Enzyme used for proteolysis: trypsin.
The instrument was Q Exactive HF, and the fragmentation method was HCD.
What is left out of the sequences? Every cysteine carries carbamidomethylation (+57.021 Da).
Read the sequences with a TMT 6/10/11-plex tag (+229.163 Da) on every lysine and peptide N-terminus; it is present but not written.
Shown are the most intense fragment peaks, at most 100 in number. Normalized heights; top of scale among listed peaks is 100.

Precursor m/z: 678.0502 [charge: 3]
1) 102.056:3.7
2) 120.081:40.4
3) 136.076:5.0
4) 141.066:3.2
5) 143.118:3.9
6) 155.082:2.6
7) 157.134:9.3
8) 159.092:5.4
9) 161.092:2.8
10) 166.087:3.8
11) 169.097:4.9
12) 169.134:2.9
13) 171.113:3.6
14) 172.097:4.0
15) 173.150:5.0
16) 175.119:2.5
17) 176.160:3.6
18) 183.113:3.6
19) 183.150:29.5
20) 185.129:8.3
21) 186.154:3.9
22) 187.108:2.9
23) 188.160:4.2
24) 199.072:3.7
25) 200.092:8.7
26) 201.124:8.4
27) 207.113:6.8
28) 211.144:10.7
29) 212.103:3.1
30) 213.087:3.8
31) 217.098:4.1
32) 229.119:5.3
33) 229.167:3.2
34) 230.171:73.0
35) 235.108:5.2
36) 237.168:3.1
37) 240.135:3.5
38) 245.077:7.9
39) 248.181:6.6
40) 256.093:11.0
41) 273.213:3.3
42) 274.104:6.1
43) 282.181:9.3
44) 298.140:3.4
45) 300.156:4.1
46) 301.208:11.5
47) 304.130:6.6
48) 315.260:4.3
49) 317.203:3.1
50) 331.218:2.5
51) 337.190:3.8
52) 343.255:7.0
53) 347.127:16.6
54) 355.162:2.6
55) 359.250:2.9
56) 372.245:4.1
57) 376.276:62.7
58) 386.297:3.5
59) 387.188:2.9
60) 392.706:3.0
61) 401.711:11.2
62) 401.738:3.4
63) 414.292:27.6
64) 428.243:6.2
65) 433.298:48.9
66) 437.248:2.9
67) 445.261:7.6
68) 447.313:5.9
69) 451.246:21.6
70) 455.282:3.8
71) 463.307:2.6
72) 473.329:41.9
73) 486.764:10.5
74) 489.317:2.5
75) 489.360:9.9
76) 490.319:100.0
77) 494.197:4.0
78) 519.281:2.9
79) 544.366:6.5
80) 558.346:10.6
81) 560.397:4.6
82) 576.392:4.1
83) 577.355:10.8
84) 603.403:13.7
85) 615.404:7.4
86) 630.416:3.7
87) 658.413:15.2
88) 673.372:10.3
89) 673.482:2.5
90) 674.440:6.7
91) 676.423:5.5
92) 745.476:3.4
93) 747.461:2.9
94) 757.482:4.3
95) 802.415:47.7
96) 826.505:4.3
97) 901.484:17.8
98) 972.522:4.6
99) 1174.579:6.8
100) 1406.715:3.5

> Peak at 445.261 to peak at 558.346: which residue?
Subtraction gives 113.085, which matches the residue mass of leucine or isoleucine (L/I) (113.084).

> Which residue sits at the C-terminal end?
Residue: lysine (K).

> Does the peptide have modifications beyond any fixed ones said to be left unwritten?
Nope.

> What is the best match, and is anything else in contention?
SQLDEVASDIAALGGK (99%)

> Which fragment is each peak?
* 102.056 = immonium E
* 230.171 = cleaved tag
* 256.093 = ASD-H2O internal
* 274.104 = ASD internal
* 300.156 = EVA internal
* 317.203 = b1
* 359.250 = y1-NH3
* 376.276 = y1
* 387.188 = EVAS internal
* 433.298 = y2
* 445.261 = b2
* 490.319 = y3
* 558.346 = b3
* 603.403 = y4
* 673.372 = b4
* 674.440 = y5
* 745.476 = y6
* 802.415 = b5
* 901.484 = b6
* 972.522 = b7
* 1174.579 = b9

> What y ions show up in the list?
y1, y2, y3, y4, y5 and y6.

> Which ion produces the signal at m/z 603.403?
For m/z 603.403, the assignment is y4: the last 4 residues (LGGK), charge 1+.

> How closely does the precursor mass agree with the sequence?
With a calculated m/z of 678.0491, the error comes to +1.7 ppm.

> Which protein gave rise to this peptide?
Putative short-chain dehydrogenase/reductase SDR (EMIHUDRAFT_416368, R1DS08), residues 20 to 35; the same sequence is also encoded elsewhere (other genes: 1).